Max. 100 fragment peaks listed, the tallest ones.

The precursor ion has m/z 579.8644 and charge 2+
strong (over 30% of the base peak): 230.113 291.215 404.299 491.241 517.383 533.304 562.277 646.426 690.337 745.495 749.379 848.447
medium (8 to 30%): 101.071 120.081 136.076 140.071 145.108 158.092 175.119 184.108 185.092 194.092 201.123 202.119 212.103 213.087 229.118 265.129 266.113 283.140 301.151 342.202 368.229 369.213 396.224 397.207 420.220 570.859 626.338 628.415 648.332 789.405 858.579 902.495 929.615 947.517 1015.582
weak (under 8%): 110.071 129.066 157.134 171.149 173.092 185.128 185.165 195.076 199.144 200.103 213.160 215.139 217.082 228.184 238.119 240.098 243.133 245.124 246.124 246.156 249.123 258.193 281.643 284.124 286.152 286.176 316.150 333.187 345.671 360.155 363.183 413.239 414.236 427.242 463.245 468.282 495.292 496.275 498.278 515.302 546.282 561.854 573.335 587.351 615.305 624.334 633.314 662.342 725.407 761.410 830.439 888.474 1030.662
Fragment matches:
  101.071 a1
  145.108 cleaved tag
  157.134 internal-AL-CO
  173.092 internal-TA
  185.128 internal-AL
  185.165 internal-LV-CO
  201.123 internal-VE-CO
  202.119 a2
  212.103 b2-H2O
  213.087 b2-NH3
  213.160 internal-LV
  215.139 internal-EL-CO
  229.118 internal-VE
  230.113 b2
  243.133 internal-EL
  283.140 b3-H2O
  284.124 b3-NH3
  286.176 internal-TAL
  291.215 y1
  301.151 b3
  342.202 internal-LVE
  396.224 b4-H2O
  397.207 b4-NH3
  404.299 y2
  413.239 internal-ALVE
  414.236 b4
  495.292 b5-H2O
  496.275 b5-NH3
  517.383 y3
  570.859 precursor-H2O 2+
  624.334 b6-H2O
  628.415 y4-H2O
  646.426 y4
  745.495 y5
  858.579 y6
  929.615 y7
  1030.662 y8
Matches:
- QTALVELLK[+144.1021] (very high)
PTMs: an iTRAQ 4-plex tag on K9 | Elemental formula: C50[13C]3H95N12[15N]O15 | Error: +0.1 ppm | Neutral mass: 1157.714 Da | Stretches of unproven order: none

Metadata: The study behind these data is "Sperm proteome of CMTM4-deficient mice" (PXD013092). Species: Mus musculus. Protein digestion was performed with trypsin. The instrument used was Q Exactive.